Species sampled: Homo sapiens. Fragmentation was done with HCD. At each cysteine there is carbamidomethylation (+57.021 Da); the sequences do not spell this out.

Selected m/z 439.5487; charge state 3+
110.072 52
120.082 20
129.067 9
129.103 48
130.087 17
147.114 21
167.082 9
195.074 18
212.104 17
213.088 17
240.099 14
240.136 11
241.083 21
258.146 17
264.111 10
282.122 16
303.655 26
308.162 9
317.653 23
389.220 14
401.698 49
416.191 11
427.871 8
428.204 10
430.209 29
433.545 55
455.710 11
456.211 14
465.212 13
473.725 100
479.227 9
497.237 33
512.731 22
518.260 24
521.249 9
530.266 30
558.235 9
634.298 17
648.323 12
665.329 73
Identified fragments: y1 +K at 147.114; y3 +NQ at 389.220; y4 +E at 518.260; y5 +F at 665.329; y6²⁺ +H at 401.698; y7²⁺ +G at 430.209; y8²⁺ +S at 473.725; y9²⁺ +L at 530.266; y1-H2O at 129.103; y1-NH3 at 130.087; y2-NH3 at 258.146; y8-NH3²⁺ at 465.212; b2-H2O at 240.099; b2-NH3 at 241.083; b5-H2O at 497.237; b6-H2O at 634.298; b6-H2O²⁺ at 317.653; b8-H2O²⁺ at 455.710; b9-H2O²⁺ at 512.731; precursor-H2O³⁺ at 433.545; internal SGH-H2O at 264.111; internal SGH at 282.122; imm H at 110.072; imm F at 120.082
Candidate peptides:
* QELSGHFENQK: 99%
Modifications: none
Bond coverage: 8 of 10
Protein match: Drebrin (DBN1, Q16643)
Protein positions: 52-62
Observed mass: 1315.624 Da